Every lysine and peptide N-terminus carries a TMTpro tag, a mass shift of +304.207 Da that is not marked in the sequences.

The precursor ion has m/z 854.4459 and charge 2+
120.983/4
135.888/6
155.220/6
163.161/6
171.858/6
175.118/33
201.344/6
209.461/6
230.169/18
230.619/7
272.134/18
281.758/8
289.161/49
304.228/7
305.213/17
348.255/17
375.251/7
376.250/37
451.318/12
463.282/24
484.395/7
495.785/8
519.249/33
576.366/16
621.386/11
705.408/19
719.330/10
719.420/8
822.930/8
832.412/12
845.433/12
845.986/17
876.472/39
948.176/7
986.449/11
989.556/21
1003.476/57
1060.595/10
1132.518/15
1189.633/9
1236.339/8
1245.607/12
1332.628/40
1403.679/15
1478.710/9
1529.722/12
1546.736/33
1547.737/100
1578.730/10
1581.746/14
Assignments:
| m/z | ion |
|---|---|
| 1003.476 | y9 |
| 289.161 | y2 |
| 1332.628 | y12 |
| 876.472 | b6 |
| 376.250 | b1 |
| 175.118 | y1 |
| 519.249 | y4 |
| 463.282 | b2 |
| 989.556 | b7 |
| 705.408 | b4 |
| 272.134 | y2-NH3 |
| 348.255 | a1 |
| 305.213 | intact tag |
| 576.366 | b3 |
| 1132.518 | y10 |
| 832.412 | y7 |
| 845.433 | parent-H2O++ |
| 1245.607 | y11 |
| 986.449 | y9-NH3 |
| 1060.595 | b8 |
| 719.330 | y6 |
| 1189.633 | b9 |
Likeliest peptide: ASLEGNLAETENR
Confidence: almost certain
Calculated monoisotopic mass: 1706.8760 Da
Precursor mass error: +0.7 ppm
Explained intensity: 58%
Backbone bonds with an ion: 10 of 12
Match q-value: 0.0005
Measured neutral mass: 1706.877 Da
Order taken from the database: G5-N6, T10-E11

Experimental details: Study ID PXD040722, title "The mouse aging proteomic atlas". The analysed material came from Mus musculus. Recorded for this sample: strain: C57BL/6J; genotype: wild type; mixed in run: ages 6, 15, 24 and 30 months. The digest was prepared with trypsin. Instrument | Orbitrap Fusion Lumos.